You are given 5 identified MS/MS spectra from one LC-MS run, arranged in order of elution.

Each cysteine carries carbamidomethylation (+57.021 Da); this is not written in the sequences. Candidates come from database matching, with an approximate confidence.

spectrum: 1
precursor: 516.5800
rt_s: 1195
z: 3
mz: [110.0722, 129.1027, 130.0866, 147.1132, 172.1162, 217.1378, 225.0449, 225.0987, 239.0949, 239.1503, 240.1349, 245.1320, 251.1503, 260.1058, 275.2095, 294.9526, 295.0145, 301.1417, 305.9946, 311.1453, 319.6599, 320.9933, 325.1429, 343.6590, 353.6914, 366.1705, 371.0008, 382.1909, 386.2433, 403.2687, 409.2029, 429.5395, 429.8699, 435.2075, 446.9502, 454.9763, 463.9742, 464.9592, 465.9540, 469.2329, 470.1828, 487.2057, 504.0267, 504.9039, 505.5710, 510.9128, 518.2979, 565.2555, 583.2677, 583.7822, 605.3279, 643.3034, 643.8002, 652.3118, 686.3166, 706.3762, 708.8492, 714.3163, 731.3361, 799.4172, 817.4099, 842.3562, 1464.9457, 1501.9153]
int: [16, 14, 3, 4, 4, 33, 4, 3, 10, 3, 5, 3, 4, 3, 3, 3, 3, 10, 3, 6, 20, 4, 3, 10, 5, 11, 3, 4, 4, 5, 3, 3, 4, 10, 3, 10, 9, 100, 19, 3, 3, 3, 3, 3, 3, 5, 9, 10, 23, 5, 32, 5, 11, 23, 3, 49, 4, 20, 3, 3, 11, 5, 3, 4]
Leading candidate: MLHSNMQTSDQKK
How sure: 90%
Identified fragments: Imm-H = 110.0722, y_1-H2O = 129.1027, y_1-NH3 = 130.0866, y_1 = 147.1132, a_2 = 217.1378, int. HS = 225.0987, b_2 = 245.1320, int. LH = 251.1503, int. MQ = 260.1058, y_2 = 275.2095, y_6²⁺ = 353.6914, b_3 = 382.1909, y_3-NH3 = 386.2433, y_3 = 403.2687, y_7-NH3²⁺ = 409.2029, y_11³⁺ = 435.2075, int. HSNM = 470.1828, p-NH3³⁺ = 510.9128, y_4 = 518.2979, b_5-H2O = 565.2555, b_5 = 583.2677, y_10²⁺ = 583.7822, y_5 = 605.3279, y_11-H2O²⁺ = 643.3034, y_11-NH3²⁺ = 643.8002, y_11²⁺ = 652.3118, a_6 = 686.3166, y_6 = 706.3762, y_12²⁺ = 708.8492, b_6 = 714.3163, y_7-NH3 = 817.4099, b_7 = 842.3562

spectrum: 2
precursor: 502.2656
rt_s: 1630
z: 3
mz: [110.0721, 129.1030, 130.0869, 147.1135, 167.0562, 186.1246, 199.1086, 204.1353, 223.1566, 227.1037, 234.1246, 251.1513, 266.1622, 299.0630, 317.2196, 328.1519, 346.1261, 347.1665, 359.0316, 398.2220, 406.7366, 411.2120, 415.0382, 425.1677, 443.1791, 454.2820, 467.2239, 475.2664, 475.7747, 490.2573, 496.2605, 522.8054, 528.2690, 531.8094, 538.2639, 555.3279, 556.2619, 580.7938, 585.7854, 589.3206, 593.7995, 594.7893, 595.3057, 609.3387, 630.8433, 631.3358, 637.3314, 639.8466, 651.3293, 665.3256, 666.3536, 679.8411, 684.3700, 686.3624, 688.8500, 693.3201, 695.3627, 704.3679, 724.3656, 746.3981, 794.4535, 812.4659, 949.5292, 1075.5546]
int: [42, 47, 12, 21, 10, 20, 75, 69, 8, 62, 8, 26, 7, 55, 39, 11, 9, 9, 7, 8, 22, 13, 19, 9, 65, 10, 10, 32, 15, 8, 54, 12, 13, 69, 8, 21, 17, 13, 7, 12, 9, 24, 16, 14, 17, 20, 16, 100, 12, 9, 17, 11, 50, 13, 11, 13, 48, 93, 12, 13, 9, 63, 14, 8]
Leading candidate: PETDLHKETHLGK
How sure: 99%
Identified fragments: Imm-H = 110.0721, y_1-H2O = 129.1030, y_1-NH3 = 130.0869, y_1 = 147.1135, y_2-H2O = 186.1246, a_2 = 199.1086, y_2 = 204.1353, int. LH-CO = 223.1566, b_2 = 227.1037, int. LH = 251.1513, int. HK = 266.1622, y_3 = 317.2196, b_3 = 328.1519, int. ETD = 346.1261, b_6²⁺ = 347.1665, y_7-NH3²⁺ = 398.2220, y_7²⁺ = 406.7366, b_7²⁺ = 411.2120, b_4-H2O = 425.1677, b_4 = 443.1791, y_4 = 454.2820, b_8-NH3²⁺ = 467.2239, y_8²⁺ = 475.2664, p-H2O³⁺ = 496.2605, y_9-H2O²⁺ = 522.8054, a_5 = 528.2690, y_9²⁺ = 531.8094, y_5 = 555.3279, b_5 = 556.2619, b_10-H2O²⁺ = 585.7854, y_10²⁺ = 589.3206, b_10²⁺ = 594.7893, y_11-H2O²⁺ = 630.8433, y_11-NH3²⁺ = 631.3358, y_11²⁺ = 639.8466, b_11²⁺ = 651.3293, a_6 = 665.3256, y_6-H2O = 666.3536, b_12²⁺ = 679.8411, y_6 = 684.3700, b_6 = 693.3201, y_12-H2O²⁺ = 695.3627, y_12²⁺ = 704.3679, y_7-H2O = 794.4535, y_7 = 812.4659, y_8 = 949.5292

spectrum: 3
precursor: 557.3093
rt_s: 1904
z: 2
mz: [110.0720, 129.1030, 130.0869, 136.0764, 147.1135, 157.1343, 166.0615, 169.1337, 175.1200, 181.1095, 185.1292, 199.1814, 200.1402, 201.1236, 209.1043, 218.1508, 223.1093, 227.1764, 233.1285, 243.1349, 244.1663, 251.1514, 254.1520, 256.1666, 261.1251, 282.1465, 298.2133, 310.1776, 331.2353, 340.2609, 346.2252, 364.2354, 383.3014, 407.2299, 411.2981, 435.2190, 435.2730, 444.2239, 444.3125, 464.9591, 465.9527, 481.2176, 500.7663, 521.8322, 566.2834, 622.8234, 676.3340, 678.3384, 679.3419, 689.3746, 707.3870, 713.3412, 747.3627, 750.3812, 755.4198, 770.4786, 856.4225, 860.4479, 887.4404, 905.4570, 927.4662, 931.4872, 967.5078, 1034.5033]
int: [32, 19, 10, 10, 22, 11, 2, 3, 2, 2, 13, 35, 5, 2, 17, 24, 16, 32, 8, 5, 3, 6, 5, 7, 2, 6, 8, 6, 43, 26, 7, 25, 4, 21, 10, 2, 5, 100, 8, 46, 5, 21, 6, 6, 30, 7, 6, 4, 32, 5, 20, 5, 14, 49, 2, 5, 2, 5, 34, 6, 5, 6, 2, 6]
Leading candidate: LIHAGTNPYK
How sure: 99%
Identified fragments: Imm-H = 110.0720, y_1-H2O = 129.1030, y_1-NH3 = 130.0869, Imm-Y = 136.0764, y_1 = 147.1135, int. HA-CO = 181.1095, a_2 = 199.1814, int. HA = 209.1043, b_2 = 227.1764, int. PY-CO = 233.1285, int. IH = 251.1514, int. PY = 261.1251, y_2 = 310.1776, b_3-H2O = 346.2252, b_3 = 364.2354, y_3 = 407.2299, y_8-H2O²⁺ = 435.2190, b_4 = 435.2730, y_8²⁺ = 444.2239, y_9²⁺ = 500.7663, y_6 = 679.3419, b_7-H2O = 689.3746, b_7 = 707.3870, y_7 = 750.3812, y_8 = 887.4404, b_9 = 967.5078

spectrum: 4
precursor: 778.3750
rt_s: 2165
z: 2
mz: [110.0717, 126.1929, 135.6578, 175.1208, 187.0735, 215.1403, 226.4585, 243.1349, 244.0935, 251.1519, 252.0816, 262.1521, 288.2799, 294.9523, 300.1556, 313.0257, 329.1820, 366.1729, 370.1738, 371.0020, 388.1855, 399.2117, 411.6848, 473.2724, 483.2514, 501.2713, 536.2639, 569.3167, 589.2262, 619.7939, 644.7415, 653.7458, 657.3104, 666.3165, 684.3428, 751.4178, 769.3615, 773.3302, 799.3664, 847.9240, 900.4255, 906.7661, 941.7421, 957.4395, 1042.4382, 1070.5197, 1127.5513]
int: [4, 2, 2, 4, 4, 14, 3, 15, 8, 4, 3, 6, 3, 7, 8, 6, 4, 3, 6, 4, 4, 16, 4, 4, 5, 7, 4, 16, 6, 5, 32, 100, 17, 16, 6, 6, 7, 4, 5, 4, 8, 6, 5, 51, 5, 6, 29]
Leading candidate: LEGEGLGTDDGLHSR
How sure: 99%
Identified fragments: Imm-H = 110.0717, y_1 = 175.1208, int. EG = 187.0735, a_2 = 215.1403, b_2 = 243.1349, int. GEG = 244.0935, int. LH = 251.1519, y_2 = 262.1521, b_3 = 300.1556, int. GLGT = 329.1820, y_3 = 399.2117, y_5 = 569.3167, y_12-H2O²⁺ = 619.7939, y_13²⁺ = 657.3104, y_6 = 684.3428, p-H2O²⁺ = 769.3615, y_7 = 799.3664, y_8 = 900.4255, y_9 = 957.4395, y_10 = 1070.5197, y_11 = 1127.5513

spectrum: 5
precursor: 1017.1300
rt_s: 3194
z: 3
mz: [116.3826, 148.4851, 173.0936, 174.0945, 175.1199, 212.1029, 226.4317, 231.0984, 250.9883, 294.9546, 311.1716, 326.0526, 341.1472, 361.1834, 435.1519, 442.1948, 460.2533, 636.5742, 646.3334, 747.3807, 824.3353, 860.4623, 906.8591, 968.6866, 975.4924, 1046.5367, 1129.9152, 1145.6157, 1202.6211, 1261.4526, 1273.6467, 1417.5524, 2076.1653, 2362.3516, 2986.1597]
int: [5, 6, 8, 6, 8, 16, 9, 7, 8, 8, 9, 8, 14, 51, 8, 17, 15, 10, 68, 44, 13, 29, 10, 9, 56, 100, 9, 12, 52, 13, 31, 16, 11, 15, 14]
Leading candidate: PCAAPNEGFCSAGVQTEAGVADLTWVGER
How sure: 90%
Identified fragments: y_1 = 175.1199, int. PN = 212.1029, int. TE = 231.0984, int. PNE = 341.1472, y_3 = 361.1834, y_4 = 460.2533, y_5 = 646.3334, y_6 = 747.3807, y_7 = 860.4623, y_8 = 975.4924, y_9 = 1046.5367, y_11 = 1202.6211, y_12 = 1273.6467

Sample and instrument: Organism of origin: Homo sapiens. Fragmentation | HCD.